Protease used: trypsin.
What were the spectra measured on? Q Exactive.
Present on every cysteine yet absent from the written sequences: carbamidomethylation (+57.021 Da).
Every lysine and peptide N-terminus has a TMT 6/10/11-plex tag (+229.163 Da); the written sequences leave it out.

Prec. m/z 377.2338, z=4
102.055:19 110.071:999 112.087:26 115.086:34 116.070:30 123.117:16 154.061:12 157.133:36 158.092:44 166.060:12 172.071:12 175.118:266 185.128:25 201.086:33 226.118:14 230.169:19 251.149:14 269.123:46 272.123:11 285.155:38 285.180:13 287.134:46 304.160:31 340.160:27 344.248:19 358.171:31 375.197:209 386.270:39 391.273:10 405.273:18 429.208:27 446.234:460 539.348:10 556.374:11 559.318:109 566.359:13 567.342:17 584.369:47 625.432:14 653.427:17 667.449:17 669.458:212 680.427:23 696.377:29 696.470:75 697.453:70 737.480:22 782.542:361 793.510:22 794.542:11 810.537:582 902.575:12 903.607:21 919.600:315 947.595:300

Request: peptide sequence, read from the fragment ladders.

The precursor ion (m/z 377.2338, charge 4+) has a neutral mass of 1504.906 Da.

Reading the y ions from the C-terminus, with water plus a proton (19.018) as the start:
y1 175.118: +156.100 = R
y2 304.160: +129.042 = E
y3 375.197: +71.037 = A
y4 446.234: +71.037 = A
y5 559.318: +113.084 = L/I
y6 696.377: +137.059 = H
From the last y ion up to MH+: 809.54 = a stretch that the mass alone does not identify

b ladder from the N-terminus, baseline proton = 1.007:
b1 386.270: +385.263 = R with the terminal +229.16
b3 584.369: +198.099 = possibly P + T (order not shown)
b4 697.453: +113.084 = L/I
b5 810.537: +113.084 = L/I
b6 947.595: +137.058 = H

From these steps alone: R<198.099>LLHLAAER. Leu and Ile weigh the same, so both are written L.

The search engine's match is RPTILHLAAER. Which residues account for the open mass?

198.099 Da is PT, whose residues add up to 198.100.
Total: 1504.904 Da calculated, 1504.906 Da from the precursor.

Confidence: 99%
Peak assignments: 102.06 imm. E, 110.07 imm. H, 112.09 imm. R-NH3, 157.13 int. LA-CO, 158.09 y1-NH3, 175.12 y1, 185.13 int. LA, 201.09 int. AE, 230.17 cleaved tag, 251.15 int. LH, 272.12 int. AAE, 287.13 y2-NH3, 304.16 y2, 358.17 y3-NH3, 375.20 y3, 386.27 b1, 429.21 y4-NH3, 446.23 y4, 556.37 a3, 559.32 y5, 566.36 b8++, 567.34 b3-NH3, 584.37 b3, 669.46 a4, 680.43 b4-NH3, 696.38 y6, 697.45 b4, 782.54 a5, 793.51 b5-NH3, 810.54 b5, 919.60 a6, 947.60 b6